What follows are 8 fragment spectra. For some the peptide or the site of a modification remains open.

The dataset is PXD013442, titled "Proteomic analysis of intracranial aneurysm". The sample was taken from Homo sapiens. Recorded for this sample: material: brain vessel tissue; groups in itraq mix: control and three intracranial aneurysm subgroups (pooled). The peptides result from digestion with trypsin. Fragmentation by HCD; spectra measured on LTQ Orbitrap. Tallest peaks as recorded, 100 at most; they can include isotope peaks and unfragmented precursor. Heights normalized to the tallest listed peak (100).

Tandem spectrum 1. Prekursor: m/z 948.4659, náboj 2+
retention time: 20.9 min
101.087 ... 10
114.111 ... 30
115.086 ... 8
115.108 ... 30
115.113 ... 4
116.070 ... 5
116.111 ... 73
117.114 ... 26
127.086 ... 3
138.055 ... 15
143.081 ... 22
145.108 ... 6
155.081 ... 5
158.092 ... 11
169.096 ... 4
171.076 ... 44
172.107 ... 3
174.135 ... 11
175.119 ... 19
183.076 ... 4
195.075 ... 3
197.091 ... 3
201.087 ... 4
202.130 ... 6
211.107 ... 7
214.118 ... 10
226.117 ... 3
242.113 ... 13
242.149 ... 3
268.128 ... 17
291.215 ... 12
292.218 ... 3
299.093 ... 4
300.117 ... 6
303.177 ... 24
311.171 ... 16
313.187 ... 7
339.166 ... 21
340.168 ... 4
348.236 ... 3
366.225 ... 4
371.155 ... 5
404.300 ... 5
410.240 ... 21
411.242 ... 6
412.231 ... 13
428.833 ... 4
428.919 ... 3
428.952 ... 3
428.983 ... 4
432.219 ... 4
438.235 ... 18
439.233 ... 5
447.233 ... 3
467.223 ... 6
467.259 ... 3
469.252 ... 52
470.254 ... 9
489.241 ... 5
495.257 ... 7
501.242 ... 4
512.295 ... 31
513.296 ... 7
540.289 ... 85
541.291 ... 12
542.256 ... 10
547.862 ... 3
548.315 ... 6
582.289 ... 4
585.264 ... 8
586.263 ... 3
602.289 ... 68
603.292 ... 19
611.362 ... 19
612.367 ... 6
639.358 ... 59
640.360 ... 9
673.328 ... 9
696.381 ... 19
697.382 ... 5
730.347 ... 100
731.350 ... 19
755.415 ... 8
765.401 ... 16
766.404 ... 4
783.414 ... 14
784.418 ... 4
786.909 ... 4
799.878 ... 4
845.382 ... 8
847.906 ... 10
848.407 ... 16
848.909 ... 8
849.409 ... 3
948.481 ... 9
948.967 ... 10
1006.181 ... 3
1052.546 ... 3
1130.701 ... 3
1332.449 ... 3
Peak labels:
  175.119 y1 +R
  303.177 y3 +AG
  432.219 y4 +E
  489.241 y5 +G
  602.289 y6 +P(ox)
  673.328 y7 +A
  730.347 y8 +G
  847.906 y19++
  202.130 b1 +(itraq4)-G
  412.231 b3 +PP(ox)
  469.252 b4 +G
  540.289 b5 +A
  639.358 b6 +V
  696.381 b7 +G
  783.414 b8 +S
  1052.546 b11 +P(ox)GV
  158.092 y1-NH3
  585.264 y6-NH3
  765.401 b8-H2O
  174.135 a1
  512.295 a5
  611.362 a6
  755.415 a8
  143.081 int P(ox)G-CO
  171.076 int P(ox)G
  183.076 int SP(ox)-H2O
  201.087 int SP(ox)
  211.107 int PP(ox)
  214.118 int VN
  242.113 int P(ox)GA
  268.128 int PP(ox)G
  300.117 int P(ox)GE
  339.166 int PP(ox)GA
  371.155 int AP(ox)GE
  438.235 int PP(ox)GAV
  495.257 int PP(ox)GAVG
  145.108 tag ion
  114.111 reporter ion
  115.108 reporter ion
  115.113 reporter ion
  116.111 reporter ion
  117.114 reporter ion
  340.168 int PP(ox)GA M+1
  470.254 b4 M+1
  513.296 a5 M+1
  541.291 b5 M+1
  586.263 y6-NH3 M+1
  603.292 y6 M+1
  612.367 a6 M+1
  640.360 b6 M+1
  697.382 b7 M+1
  731.350 y8 M+1
  766.404 b8-H2O M+1
  784.418 b8 M+1
  848.407 y19++ M+1
  848.909 y19++ M+2
  849.409 y19++ M+3
Candidate peptides:
#1 (itraq4)-GPP(ox)GAVGSP(ox)GVNGAP(ox)GEAGR	likely

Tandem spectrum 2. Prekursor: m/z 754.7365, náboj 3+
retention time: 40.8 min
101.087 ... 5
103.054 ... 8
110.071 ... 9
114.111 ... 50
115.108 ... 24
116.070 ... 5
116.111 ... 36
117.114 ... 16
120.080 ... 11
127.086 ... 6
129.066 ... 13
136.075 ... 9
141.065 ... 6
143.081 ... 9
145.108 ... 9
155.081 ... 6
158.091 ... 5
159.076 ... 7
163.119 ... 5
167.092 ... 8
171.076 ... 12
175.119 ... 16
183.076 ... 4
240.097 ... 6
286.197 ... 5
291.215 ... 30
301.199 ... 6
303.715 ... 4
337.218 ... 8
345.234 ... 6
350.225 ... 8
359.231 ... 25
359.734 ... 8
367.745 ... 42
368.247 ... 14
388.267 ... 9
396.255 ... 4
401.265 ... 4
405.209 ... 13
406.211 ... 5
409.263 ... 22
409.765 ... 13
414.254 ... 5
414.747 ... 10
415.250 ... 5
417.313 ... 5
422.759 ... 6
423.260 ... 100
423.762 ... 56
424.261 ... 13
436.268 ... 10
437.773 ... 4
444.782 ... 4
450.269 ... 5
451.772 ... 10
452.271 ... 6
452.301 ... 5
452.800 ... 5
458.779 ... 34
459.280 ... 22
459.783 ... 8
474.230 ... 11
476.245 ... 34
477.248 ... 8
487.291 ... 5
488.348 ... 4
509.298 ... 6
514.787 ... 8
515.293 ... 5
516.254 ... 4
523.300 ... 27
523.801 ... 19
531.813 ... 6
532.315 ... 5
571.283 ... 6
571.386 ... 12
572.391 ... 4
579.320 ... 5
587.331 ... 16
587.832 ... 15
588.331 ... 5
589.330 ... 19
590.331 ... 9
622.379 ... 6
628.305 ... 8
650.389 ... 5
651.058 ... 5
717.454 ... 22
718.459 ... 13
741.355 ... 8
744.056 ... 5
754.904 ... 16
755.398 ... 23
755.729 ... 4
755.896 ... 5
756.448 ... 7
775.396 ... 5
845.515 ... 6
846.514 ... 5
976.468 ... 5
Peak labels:
  175.119 y1 +R
  405.209 y3 +TE
  476.245 y4 +A
  589.330 y5 +L
  775.396 y6 +E(cam)
  976.468 y8 +SN
  417.313 b1 +(itraq4)-K(itraq4)
  488.348 b2 +A
  717.454 b4 +TQ
  359.231 b4++
  845.515 b5 +Q
  423.260 b5++
  458.779 b6++ +A
  523.300 b7++ +E
  587.331 b8++ +Q
  158.091 y1-NH3
  571.386 b3-H2O
  286.197 b3-H2O++
  350.225 b4-H2O++
  414.254 b5-H2O++
  414.747 b5-NH3++
  450.269 b6-NH3++
  514.787 b7-NH3++
  114.111 reporter ion
  115.108 reporter ion
  116.111 reporter ion
  117.114 reporter ion
  359.734 b4++ M+1
  406.211 y3 M+1
  415.250 b5-NH3++ M+1
  423.762 b5++ M+1
  424.261 b5++ M+2
  459.280 b6++ M+1
  459.783 b6++ M+2
  477.248 y4 M+1
  515.293 b7-NH3++ M+1
  523.801 b7++ M+1
  572.391 b3-H2O M+1
  587.832 b8++ M+1
  588.331 b8++ M+2
  590.331 y5 M+1
  718.459 b4 M+1
  846.514 b5 M+1
Candidate peptides:
#1 (itraq4)-K(itraq4)ATQQAEQLSNE(cam)LATER	probable
PTMs: an iTRAQ 4-plex tag on the N-terminus, an iTRAQ 4-plex tag on K1 and carbamidomethylation on E12; Calculated monoisotopic mass: 2261.1855 Da; Mass error: +0.9 ppm; Bonds covered: 13 of 16; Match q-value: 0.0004; Protein: Myosin-11 (MYH11, P35749); Location: 1761-1777

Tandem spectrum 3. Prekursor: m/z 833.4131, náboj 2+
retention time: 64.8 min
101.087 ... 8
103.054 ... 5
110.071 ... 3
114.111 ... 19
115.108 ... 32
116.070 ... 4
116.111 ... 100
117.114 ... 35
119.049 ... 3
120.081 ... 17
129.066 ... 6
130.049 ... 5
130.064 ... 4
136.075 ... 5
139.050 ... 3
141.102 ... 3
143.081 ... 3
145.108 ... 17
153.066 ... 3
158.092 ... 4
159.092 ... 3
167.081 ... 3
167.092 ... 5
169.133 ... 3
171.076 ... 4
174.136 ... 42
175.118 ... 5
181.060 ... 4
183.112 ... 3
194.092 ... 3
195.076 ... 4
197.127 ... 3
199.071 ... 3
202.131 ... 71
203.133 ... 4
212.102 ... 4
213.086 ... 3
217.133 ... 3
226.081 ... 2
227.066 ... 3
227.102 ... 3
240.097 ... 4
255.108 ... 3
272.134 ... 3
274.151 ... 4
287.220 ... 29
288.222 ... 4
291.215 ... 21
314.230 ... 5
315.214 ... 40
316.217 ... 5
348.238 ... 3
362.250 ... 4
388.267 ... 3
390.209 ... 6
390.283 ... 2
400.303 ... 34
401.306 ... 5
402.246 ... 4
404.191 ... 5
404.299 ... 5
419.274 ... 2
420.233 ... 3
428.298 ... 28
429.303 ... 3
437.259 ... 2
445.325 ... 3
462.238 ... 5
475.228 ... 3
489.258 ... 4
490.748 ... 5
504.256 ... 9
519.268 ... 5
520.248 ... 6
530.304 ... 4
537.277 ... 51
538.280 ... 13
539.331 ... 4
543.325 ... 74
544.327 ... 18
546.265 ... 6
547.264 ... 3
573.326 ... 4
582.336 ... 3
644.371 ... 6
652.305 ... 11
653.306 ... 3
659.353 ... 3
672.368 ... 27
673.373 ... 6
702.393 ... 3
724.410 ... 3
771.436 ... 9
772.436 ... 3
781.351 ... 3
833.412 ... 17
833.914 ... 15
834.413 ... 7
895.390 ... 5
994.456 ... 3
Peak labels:
  175.118 y1 +R
  390.209 y3 +TN
  537.277 y4 +F
  652.305 y5 +D
  781.351 y6 +Q(deam)
  895.390 y7 +N
  994.456 y8 +V
  202.131 b1 +(itraq4)-G
  315.214 b2 +L
  428.298 b3 +I
  543.325 b4 +D
  672.368 b5 +E
  771.436 b6 +V
  158.092 y1-NH3
  272.134 y2-NH3
  519.268 y4-H2O
  520.248 y4-NH3
  174.136 a1
  287.220 a2
  400.303 a3
  644.371 a5
  833.412 p++
  120.081 immonium F
  145.108 tag ion
  114.111 reporter ion
  115.108 reporter ion
  116.111 reporter ion
  117.114 reporter ion
  203.133 b1 M+1
  288.222 a2 M+1
  316.217 b2 M+1
  401.306 a3 M+1
  429.303 b3 M+1
  538.280 y4 M+1
  544.327 b4 M+1
  653.306 y5 M+1
  673.373 b5 M+1
  772.436 b6 M+1
  833.914 p++ M+1
  834.413 p++ M+2
Candidate peptides:
#1 (itraq4)-GLIDEVNQ(deam)DFTNR	probable
PTMs: an iTRAQ 4-plex tag on the N-terminus and deamidation on Q8; Calculated monoisotopic mass: 1664.8128 Da; Mass error: -0.7 ppm; Bonds covered: 11 of 12; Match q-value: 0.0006; Protein: Fibrinogen alpha chain (FGA, P02671); Location: 72-84

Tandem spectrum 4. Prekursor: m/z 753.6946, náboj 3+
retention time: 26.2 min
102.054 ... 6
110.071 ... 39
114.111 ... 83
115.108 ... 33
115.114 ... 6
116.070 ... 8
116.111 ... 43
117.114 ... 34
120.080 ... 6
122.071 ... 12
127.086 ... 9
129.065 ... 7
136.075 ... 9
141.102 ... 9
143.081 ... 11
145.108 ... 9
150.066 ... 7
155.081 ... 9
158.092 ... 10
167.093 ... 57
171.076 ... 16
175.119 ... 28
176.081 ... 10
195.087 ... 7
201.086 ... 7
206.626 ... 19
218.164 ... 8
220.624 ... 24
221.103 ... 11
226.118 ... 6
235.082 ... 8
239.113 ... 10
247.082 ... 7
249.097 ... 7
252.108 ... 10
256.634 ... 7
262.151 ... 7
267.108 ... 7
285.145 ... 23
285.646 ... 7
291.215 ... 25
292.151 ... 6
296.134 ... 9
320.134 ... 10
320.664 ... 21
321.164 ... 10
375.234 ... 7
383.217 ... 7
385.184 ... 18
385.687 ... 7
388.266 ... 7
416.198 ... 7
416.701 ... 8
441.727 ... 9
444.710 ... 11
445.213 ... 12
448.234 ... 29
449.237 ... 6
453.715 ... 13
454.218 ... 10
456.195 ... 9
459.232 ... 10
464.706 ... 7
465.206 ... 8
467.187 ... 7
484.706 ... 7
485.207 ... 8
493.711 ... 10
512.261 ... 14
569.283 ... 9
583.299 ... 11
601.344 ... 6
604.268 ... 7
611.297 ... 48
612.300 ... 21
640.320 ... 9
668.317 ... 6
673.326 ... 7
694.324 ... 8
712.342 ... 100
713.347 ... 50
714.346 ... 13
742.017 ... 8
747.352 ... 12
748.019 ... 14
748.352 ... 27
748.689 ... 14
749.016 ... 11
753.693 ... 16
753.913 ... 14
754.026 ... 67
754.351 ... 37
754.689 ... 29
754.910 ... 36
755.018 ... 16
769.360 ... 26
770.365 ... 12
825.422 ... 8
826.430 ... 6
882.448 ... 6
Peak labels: no assignments
Candidate peptides: no peptide assigned

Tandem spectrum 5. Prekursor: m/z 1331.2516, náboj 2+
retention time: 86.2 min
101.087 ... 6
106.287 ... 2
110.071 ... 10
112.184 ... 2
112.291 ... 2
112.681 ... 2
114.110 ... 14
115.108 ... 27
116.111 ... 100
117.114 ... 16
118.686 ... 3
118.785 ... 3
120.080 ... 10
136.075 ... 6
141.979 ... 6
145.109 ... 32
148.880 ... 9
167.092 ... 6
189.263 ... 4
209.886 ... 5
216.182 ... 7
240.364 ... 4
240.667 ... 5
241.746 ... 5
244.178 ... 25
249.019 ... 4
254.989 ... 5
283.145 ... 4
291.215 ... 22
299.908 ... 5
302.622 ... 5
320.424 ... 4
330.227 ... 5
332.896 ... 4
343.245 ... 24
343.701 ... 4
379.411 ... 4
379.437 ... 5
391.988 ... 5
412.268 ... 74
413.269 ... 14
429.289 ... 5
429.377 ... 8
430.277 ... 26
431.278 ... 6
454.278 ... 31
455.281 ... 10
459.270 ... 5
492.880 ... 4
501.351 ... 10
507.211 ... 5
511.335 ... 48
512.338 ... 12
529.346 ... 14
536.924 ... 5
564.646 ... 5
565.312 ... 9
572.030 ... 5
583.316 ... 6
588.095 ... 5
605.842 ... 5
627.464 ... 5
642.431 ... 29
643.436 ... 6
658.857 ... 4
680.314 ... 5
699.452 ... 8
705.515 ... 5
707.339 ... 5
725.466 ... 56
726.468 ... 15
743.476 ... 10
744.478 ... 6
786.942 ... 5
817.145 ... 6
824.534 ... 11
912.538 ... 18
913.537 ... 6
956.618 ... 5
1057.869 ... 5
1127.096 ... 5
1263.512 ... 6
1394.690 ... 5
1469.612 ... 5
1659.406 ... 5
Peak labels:
  291.215 y1 +K(itraq4)
  454.278 y2 +Y
  583.316 y3 +E
  912.538 y5 +GK(itraq4)
  244.178 b1 +(itraq4)-V
  343.245 b2 +V
  430.277 b3 +S
  529.346 b4 +V
  642.431 b5 +L
  743.476 b6 +T
  565.312 y3-H2O
  412.268 b3-H2O
  511.335 b4-H2O
  725.466 b6-H2O
  824.534 b7-H2O
  216.182 a1
  501.351 a4
  330.227 int GK(itraq4)
  459.270 int GK(itraq4)E
  110.071 immonium H
  136.075 immonium Y
  145.109 tag ion
  114.110 reporter ion
  115.108 reporter ion
  116.111 reporter ion
  117.114 reporter ion
  413.269 b3-H2O M+1
  431.278 b3 M+1
  455.281 y2 M+1
  512.338 b4-H2O M+1
  643.436 b5 M+1
  726.468 b6-H2O M+1
  744.478 b6 M+1
  913.537 y5 M+1
Candidate peptides:
#1 (itraq4)-VVSVLTVLHQDWLN(deam)GK(itraq4)EYK(itraq4)	likely

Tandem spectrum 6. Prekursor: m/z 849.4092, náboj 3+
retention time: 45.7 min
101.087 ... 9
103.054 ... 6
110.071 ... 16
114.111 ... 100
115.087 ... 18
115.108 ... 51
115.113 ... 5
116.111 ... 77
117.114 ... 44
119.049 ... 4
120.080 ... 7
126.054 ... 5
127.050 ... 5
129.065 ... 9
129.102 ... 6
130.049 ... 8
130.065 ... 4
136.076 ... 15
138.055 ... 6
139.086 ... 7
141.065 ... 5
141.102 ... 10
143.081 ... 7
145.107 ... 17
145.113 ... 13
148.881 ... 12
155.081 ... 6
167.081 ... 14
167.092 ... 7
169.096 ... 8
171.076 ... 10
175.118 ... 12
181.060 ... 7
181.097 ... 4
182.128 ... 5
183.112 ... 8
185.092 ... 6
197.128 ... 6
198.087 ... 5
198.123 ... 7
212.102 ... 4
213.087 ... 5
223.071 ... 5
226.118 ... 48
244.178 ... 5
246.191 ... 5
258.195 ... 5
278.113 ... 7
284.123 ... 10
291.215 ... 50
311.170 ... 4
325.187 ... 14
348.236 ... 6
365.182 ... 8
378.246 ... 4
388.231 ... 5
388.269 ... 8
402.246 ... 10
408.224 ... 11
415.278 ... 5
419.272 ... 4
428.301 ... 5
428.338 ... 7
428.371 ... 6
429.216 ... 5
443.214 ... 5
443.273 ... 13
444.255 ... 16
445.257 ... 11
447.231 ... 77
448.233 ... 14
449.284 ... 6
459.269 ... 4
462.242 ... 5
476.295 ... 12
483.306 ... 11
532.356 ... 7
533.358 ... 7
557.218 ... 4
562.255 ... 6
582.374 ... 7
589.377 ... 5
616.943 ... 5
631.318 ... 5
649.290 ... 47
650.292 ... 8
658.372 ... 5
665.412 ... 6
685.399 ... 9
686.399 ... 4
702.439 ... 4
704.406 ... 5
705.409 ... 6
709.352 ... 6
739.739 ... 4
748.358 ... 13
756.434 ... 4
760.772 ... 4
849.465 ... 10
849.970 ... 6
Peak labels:
  175.118 y1 +R
  447.231 y5
  562.255 y6 +N(deam)
  649.290 y7 +S
  748.358 y8 +V
  443.214 y9++ +H
  258.195 b1 +(itraq4)-I
  483.306 b3 +PQ
  582.374 b4 +V
  429.216 y5-H2O
  665.412 b5-H2O
  284.123 int PAD
  325.187 int PQV
  557.218 int PADSGE
  110.071 immonium H
  136.076 immonium Y
  114.111 reporter ion
  115.108 reporter ion
  115.113 reporter ion
  116.111 reporter ion
  117.114 reporter ion
  448.233 y5 M+1
  650.292 y7 M+1
Candidate peptides:
#1 (itraq4)-IPQVTPADSGEYVC(cam)HVSN(deam)GAGSR	probable
PTMs: an iTRAQ 4-plex tag on the N-terminus, carbamidomethylation on C14 and deamidation on N18; Calculated monoisotopic mass: 2545.1989 Da; Mass error: +2.7 ppm; Bonds covered: 9 of 22; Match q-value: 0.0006; Protein: Basement membrane-specific heparan sulfate proteoglycan core protein (HSPG2, P98160); Location: 2587-2609

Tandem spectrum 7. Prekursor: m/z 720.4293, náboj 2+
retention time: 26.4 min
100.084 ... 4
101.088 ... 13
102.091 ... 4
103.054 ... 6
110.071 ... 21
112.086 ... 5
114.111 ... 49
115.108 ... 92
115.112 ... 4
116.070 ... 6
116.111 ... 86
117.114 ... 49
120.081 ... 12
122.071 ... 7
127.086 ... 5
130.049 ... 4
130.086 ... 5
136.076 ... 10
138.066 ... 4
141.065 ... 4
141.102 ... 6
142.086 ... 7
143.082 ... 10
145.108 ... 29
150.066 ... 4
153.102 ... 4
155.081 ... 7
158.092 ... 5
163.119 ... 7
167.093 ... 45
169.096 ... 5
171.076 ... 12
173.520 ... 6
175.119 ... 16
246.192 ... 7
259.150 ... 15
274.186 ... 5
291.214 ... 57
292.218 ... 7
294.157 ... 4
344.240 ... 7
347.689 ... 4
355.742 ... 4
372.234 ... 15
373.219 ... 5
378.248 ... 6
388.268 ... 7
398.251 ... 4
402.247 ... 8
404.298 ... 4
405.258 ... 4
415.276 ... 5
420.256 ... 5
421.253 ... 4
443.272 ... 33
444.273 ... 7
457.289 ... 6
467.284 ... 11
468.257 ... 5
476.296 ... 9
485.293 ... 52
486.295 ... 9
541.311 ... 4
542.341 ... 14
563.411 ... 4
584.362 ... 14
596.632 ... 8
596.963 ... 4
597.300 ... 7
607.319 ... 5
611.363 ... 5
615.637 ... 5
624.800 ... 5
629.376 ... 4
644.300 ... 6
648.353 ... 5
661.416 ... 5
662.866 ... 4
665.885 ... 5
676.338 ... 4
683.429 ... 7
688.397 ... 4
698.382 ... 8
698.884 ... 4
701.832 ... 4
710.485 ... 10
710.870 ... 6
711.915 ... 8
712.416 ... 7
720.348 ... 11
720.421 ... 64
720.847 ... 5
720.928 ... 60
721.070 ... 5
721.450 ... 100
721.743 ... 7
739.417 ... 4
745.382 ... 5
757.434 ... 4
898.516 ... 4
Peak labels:
  291.214 y1 +K(itraq4)
  485.293 y2 +H(cam)
  584.362 y3 +V
  683.429 y4 +V
  898.516 y6 +SQ
  259.150 b1 +(itraq4)-N
  372.234 b2 +L
  443.272 b3 +A
  542.341 b4 +V
  629.376 b5 +S
  757.434 b6 +Q
  274.186 y1-NH3
  467.284 y2-H2O
  611.363 b5-H2O
  739.417 b6-H2O
  344.240 a2
  415.276 a3
  711.915 p-NH3++
  110.071 immonium H
  145.108 tag ion
  114.111 reporter ion
  115.108 reporter ion
  115.112 reporter ion
  116.111 reporter ion
  117.114 reporter ion
  292.218 y1 M+1
  444.273 b3 M+1
  486.295 y2 M+1
  712.416 p-NH3++ M+1
Candidate peptides:
#1 (itraq4)-NLAVSQVVH(cam)K(itraq4)	probable
PTMs: an iTRAQ 4-plex tag on the N-terminus, carbamidomethylation on H9 and an iTRAQ 4-plex tag on K10; Calculated monoisotopic mass: 1438.8500 Da; Mass error: -4.1 ppm; Bonds covered: 9 of 9; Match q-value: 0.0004; Protein: Alpha-1-antichymotrypsin (SERPINA3, P01011); Location: 351-360

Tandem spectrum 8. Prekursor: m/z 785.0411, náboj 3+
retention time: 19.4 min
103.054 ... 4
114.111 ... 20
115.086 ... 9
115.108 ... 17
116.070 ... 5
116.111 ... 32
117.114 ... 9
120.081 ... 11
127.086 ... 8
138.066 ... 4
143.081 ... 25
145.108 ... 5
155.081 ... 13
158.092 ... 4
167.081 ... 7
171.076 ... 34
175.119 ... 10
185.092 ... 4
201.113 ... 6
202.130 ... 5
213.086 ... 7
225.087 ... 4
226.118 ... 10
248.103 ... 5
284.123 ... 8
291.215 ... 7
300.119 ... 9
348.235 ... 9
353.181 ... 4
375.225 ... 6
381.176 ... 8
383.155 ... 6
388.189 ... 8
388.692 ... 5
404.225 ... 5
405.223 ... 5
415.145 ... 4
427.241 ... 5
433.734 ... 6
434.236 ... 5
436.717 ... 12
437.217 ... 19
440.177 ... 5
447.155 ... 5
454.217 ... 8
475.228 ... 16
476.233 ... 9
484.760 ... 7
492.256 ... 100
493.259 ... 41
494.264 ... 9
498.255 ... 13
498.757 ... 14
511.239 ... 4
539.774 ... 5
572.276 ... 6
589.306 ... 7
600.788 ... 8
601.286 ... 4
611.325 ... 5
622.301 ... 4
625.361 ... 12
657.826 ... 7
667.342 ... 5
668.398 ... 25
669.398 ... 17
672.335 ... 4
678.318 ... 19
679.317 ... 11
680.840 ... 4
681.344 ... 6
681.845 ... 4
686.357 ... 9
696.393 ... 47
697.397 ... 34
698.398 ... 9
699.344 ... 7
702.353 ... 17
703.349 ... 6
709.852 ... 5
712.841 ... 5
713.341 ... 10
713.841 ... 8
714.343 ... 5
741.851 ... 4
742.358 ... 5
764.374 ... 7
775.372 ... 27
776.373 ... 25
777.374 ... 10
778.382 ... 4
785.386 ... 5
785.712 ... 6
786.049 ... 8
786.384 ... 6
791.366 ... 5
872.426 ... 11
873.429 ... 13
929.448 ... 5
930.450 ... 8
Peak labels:
  175.119 y1 +R
  492.256 y4 +P(ox)GF
  678.318 y6 +GE
  775.372 y7 +P
  388.189 y7++
  872.426 y8 +P
  436.717 y8++
  929.448 y9 +G
  696.393 b6
  405.223 b7++ +P(ox)
  433.734 b8++ +G
  498.255 b9++ +E
  712.841 b13++
  158.092 y1-NH3
  475.228 y4-NH3
  668.398 a6
  284.123 int PGE
  300.119 int P(ox)GE
  381.176 int PPGE
  447.155 int P(ox)GEM(ox)
  120.081 immonium F
  145.108 tag ion
  114.111 reporter ion
  115.108 reporter ion
  116.111 reporter ion
  117.114 reporter ion
  388.692 y7++ M+1
  434.236 b8++ M+1
  476.233 y4-NH3 M+1
  493.259 y4 M+1
  494.264 y4 M+2
  498.757 b9++ M+1
  669.398 a6 M+1
  679.317 y6 M+1
  697.397 b6 M+1
  698.398 b6 M+2
  776.373 y7 M+1
  777.374 y7 M+2
  778.382 y7 M+3
Candidate peptides:
#1 (itraq4)-RGPP(ox)GAP(ox)GEM(ox)GPQGPPGEP(ox)GFR	likely